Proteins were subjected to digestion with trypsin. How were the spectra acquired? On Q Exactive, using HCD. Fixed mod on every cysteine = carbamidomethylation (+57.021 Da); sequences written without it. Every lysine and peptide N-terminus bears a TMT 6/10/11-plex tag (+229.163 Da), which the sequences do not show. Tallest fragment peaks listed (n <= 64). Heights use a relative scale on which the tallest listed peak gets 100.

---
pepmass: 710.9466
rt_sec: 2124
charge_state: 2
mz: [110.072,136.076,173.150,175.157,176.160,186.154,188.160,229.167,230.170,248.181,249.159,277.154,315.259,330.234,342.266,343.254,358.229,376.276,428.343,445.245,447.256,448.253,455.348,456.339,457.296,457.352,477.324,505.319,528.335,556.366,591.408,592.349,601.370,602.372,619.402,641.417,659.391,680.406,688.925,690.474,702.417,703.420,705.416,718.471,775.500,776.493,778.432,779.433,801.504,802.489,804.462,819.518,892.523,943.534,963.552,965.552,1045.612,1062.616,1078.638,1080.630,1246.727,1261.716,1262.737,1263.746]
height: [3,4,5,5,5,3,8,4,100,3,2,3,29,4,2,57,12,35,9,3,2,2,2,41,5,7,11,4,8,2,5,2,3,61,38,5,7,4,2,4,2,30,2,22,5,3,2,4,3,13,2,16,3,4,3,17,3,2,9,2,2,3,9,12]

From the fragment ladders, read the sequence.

The precursor ion at m/z 710.9466 carries charge 2+, so its neutral mass is 1419.879 Da.

y ions in order from the C-terminus, measured from water plus a proton (19.018):
y1 376.276: +357.258 = K(+229.16)
y2 505.319: +129.043 = E
y3 602.372: +97.053 = P
y4 703.420: +101.048 = T
y5 802.489: +99.069 = V
y6 965.552: +163.063 = Y
y7 1078.638: +113.086 = L/I
Step from the last y ion to MH+: 342.25 = L/I with the terminal +229.16

Take a proton (1.007) as the start and read the b series from the N-terminus:
b1 343.254: +342.247 = L/I with the terminal +229.16
b2 456.339: +113.085 = L/I
b3 619.402: +163.063 = Y
b4 718.471: +99.069 = V
b5 819.518: +101.047 = T
b7 1045.612: +226.094 = a gap that may be E + P (this step gives no order)
Delta mass, final b ion to full peptide (MH+ minus water): 357.26 = K(+229.16)

Spectrum assigned to LIYVTPEK (calc. 1419.874 Da). The ladders do not distinguish L from I.

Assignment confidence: high
Marked peaks: tag ion at 230.170 | y_3 at 602.372 | b_1 at 343.254 | b_2 at 456.339 | b_3 at 619.402 | y_1 at 376.276 | y_4 at 703.420 | a_1 at 315.259 | b_4 at 718.471 | y_6 at 965.552 | b_5 at 819.518 | y_5 at 802.489 | y_7 at 1078.638 | a_2 at 428.343 | a_3 at 591.408 | a_4 at 690.474 | y_2 at 505.319 | Imm-Y at 136.076 | internal-IY at 277.154 | b_5-H2O at 801.504 | b_7 at 1045.612 | internal-IY-CO at 249.159
Looks chimeric with: QVALWDTK/2 at m/z 709.92, with b_2 at 457.296 | y_2 at 477.324 | b_3 at 528.335 | y_3 at 592.349 | b_4 at 641.417 | y_4 at 778.432